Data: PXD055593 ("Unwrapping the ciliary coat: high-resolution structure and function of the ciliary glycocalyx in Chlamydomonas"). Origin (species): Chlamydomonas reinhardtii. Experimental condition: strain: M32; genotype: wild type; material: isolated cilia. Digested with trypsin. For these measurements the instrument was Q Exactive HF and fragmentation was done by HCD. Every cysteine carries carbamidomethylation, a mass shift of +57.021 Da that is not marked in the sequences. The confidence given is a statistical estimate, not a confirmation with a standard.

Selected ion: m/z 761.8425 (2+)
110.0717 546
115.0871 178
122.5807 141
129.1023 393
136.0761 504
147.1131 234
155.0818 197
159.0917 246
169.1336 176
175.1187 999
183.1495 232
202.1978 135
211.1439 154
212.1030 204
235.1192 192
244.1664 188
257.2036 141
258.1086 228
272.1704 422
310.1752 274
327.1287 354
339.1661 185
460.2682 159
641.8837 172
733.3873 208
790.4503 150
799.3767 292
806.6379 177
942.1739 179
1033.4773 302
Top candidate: PNDYPHYEFNAR 80%
Fragment ions:
- 110.0717: immonium H
- 136.0761: immonium Y
- 175.1187: y1
- 212.1030: b2
- 235.1192: int(PH)
- 327.1287: b3
- 799.3767: y6
- 1033.4773: y8